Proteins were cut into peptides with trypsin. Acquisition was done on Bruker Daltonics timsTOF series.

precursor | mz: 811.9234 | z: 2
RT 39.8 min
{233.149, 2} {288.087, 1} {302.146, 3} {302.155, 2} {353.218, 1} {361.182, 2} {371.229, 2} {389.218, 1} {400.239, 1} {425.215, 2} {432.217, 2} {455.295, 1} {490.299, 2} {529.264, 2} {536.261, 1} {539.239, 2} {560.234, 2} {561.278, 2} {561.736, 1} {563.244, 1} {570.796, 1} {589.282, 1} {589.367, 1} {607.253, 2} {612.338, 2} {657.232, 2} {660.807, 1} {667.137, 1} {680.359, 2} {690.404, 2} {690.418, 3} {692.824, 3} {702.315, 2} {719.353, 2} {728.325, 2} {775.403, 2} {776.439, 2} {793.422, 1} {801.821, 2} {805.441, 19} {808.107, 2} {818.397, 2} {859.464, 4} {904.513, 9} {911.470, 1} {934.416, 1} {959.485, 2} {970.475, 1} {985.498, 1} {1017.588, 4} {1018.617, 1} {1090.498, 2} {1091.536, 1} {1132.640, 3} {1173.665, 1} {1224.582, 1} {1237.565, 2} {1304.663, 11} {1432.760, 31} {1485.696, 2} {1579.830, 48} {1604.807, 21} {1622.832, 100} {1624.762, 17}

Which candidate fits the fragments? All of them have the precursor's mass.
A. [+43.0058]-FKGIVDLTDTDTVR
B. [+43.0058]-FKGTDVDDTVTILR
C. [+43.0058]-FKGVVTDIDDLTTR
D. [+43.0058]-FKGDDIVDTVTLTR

The answer is D, [+43.0058]-FKGDDIVDTVTLTR.

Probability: 0.85
Matched peaks:
490.299: y4
589.367: y5
690.418: y6
805.441: y7
904.513: y8
1017.588: y9
1132.640: y10
1304.663: y12
1432.760: y13
818.397: b7
302.146: b2-NH3
702.315: b6-NH3
1622.832: precursor